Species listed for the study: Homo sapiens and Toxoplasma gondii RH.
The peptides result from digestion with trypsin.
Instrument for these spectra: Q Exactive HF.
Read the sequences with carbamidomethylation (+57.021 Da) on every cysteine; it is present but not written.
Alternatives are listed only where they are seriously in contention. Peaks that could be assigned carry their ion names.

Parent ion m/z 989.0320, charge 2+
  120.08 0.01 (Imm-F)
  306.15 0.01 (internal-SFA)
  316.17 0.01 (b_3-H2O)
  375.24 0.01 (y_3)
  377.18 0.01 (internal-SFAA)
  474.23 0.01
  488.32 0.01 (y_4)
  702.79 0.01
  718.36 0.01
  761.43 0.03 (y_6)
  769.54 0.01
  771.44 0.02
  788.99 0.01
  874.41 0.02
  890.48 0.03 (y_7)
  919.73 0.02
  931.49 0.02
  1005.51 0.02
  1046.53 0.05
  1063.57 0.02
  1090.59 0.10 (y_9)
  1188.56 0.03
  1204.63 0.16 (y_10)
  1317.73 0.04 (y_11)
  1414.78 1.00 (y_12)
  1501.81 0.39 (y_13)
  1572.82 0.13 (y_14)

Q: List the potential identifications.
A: {"VSFAASPLNSLECLILSR": "secure, 99%"}

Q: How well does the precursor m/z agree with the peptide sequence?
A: m/z calculated: 989.0273. Resulting error: +4.7 ppm.

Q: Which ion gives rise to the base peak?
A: What appears at m/z 1414.78 is y_12, namely the last 12 residues (PLNSLECLILSR), charge 1+.

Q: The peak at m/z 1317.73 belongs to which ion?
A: At m/z 1317.73: y_11, corresponding to the last 11 residues (LNSLECLILSR), charge 1+.